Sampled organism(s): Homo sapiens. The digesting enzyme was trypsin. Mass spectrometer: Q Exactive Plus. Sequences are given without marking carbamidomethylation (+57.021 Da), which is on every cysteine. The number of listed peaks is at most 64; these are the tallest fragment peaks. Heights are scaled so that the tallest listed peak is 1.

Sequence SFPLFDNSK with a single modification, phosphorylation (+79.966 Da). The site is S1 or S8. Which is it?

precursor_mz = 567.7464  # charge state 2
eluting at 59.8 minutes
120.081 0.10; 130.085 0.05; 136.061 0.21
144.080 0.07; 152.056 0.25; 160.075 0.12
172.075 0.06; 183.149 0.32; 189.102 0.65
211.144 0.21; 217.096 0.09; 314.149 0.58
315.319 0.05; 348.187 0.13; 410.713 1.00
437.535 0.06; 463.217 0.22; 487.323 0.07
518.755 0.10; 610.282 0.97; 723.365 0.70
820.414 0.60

S1 is the site: S(+79.97)FPLFDNSK. S1 fits y7 2+ at 410.713, y5 at 610.282 and y6 at 723.365; the alternative, S8, fails to.

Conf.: very high, 99%
Fragment matches:
| m/z | ion |
|---|---|
| 348.187 | y3 +NSK |
| 463.217 | y4 +D |
| 610.282 | y5 +F |
| 723.365 | y6 +L |
| 820.414 | y7 +P |
| 410.713 | y7 2+ |
| 130.085 | y1-NH3 |
| 217.096 | b2-H3PO4 |
| 314.149 | b3-H3PO4 |
| 518.755 | precursor-H3PO4 2+ |
| 183.149 | internal-PL-CO |
| 211.144 | internal-PL |
| 120.081 | Imm-F |